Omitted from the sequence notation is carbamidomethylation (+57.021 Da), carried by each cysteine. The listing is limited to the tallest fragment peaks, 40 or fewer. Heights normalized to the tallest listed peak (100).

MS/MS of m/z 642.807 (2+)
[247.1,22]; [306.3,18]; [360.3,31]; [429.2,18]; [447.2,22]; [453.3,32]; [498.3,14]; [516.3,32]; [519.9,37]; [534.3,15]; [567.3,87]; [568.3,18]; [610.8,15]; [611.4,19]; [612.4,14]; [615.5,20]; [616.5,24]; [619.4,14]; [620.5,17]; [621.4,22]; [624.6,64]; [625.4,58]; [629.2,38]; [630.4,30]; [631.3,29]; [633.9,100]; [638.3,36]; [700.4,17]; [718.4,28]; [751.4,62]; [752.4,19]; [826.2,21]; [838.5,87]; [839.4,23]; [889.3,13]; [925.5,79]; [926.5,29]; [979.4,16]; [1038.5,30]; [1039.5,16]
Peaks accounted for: {"y2 +MR": 306.3, "y3 +F": 453.3, "y4 +N": 567.3, "y5 +A": 638.3, "y6 +L": 751.4, "y7 +S": 838.5, "y8 +S": 925.5, "y9 +L": 1038.5, "y9 2+": 519.9, "b2 +MD": 247.1, "b3 +L": 360.3, "b4 +S": 447.2, "b5 +S": 534.3, "b7 +LA": 718.4, "b9 +NF": 979.4, "y5-NH3": 621.4, "b4-H2O": 429.2, "b5-H2O": 516.3, "b7-H2O": 700.4, "p-H2O 2+": 633.9, "y4 isotope": 568.3, "y6 isotope": 752.4, "y7 isotope": 839.4, "y8 isotope": 926.5, "y9 isotope": 1039.5}
Likeliest peptide: MDLSSLANFMR (prob. 0.99)
Modifications: none; Chemical formula: C54H89N15O17S2; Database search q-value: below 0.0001; Residues the ladder does not order: M1-D2, M10-R11

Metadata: Species sampled: Magallana gigas. Sample conditions: material: gill mitochondria; extract: phosphoprotein-enriched mitochondrial proteins. Digestion protease: trypsin. The fragment scans are low resolution (about ±0.5 m/z).